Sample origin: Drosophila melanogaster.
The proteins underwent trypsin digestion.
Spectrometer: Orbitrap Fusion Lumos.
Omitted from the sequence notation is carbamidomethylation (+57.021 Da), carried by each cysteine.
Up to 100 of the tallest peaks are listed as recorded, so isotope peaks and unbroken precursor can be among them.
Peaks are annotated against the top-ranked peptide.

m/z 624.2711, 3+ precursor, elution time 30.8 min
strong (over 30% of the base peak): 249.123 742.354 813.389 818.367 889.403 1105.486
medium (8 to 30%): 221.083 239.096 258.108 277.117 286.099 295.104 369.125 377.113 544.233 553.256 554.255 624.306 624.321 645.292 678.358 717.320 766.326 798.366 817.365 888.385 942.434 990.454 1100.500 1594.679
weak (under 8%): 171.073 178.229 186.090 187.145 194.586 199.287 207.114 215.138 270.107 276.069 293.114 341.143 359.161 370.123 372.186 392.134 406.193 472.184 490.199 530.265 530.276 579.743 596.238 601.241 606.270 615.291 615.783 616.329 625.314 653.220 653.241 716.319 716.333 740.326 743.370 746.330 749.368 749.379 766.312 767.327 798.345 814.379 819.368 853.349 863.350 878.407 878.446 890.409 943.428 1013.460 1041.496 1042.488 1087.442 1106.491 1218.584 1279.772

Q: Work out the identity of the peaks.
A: 530.276 (y4+), 645.292 (y5+ +D), 742.354 (y6+ +P), 813.389 (y7+ +A), 942.434 (y8+ +E), 1105.486 (y9+ +Y), 553.256 (y9++), 1218.584 (y10+ +L), 740.326 (y12++ +CT), 1594.679 (y13+ +D), 277.117 (b2+ +FE), 653.220 (b5+ +DCT), 766.312 (b6+ +L), 678.358 (y6-CH4SO+), 1041.496 (y9-CH4SO+), 853.349 (y14-H2O++), 249.123 (a2+), 187.145 (internal TL-CO), 215.138 (internal TL), 293.114 (internal YE), 377.113 (internal DCT), 406.193 (internal LYE), 490.199 (internal DCTL), 1106.491 (y9+ isotope)

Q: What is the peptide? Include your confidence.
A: FEDCTLYEAPDHM(+15.99)VK (99%)

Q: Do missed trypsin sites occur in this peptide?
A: No.

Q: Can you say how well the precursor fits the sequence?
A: Error in ppm: +0.1 (calculated m/z 624.2711).